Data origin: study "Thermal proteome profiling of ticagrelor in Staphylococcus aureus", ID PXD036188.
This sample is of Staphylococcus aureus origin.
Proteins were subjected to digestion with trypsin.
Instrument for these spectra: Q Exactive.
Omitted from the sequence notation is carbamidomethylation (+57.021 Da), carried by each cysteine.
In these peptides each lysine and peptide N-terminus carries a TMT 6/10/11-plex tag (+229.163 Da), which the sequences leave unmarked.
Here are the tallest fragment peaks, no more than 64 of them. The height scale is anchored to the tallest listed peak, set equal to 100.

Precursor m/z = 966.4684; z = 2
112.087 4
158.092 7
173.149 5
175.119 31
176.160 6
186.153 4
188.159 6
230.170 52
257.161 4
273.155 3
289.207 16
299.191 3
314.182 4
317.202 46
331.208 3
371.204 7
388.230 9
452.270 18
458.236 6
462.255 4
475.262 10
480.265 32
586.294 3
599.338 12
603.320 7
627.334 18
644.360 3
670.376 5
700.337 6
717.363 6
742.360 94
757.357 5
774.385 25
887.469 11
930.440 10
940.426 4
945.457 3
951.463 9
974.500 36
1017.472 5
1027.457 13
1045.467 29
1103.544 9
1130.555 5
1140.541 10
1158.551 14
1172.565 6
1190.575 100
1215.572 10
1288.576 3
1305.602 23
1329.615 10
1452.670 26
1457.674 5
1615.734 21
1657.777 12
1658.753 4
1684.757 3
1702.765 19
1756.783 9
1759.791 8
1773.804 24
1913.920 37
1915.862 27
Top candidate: SYFDSESIGNQSGGVR [near certain, 99%]
Chemical formula: C79[13C]4H127N22[15N]O30 | Theoretical neutral mass: 1930.9224 Da | Error: -0.1 ppm | Matched intensity: 80% | Cleavages seen: 15 of 15 | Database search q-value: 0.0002 | Residues whose order the peaks leave open: none
Assignments:
y1	175.119
y3	331.208
y4	388.230
y5	475.262
y6	603.320
y7	717.363
y8	774.385
y9	887.469
y10	974.500
y11	1103.544
y12	1190.575
y13	1305.602
y14	1452.670
y15	1615.734
b1	317.202
b2	480.265
b3	627.334
b4	742.360
b7	1045.467
b8	1158.551
b9	1215.572
b10	1329.615
b11	1457.674
b14	1658.753
y1-NH3	158.092
y2-NH3	257.161
y3-NH3	314.182
y4-NH3	371.204
y5-NH3	458.236
y6-NH3	586.294
y7-NH3	700.337
y8-NH3	757.357
y12-H2O	1172.565
y13-NH3	1288.576
b2-H2O	462.255
b6-H2O	940.426
b7-H2O	1027.457
b8-H2O	1140.541
a1	289.207
a2	452.270
a3	599.338
a7	1017.472
a8	1130.555
immonium R-NH3	112.087
tag ion	230.170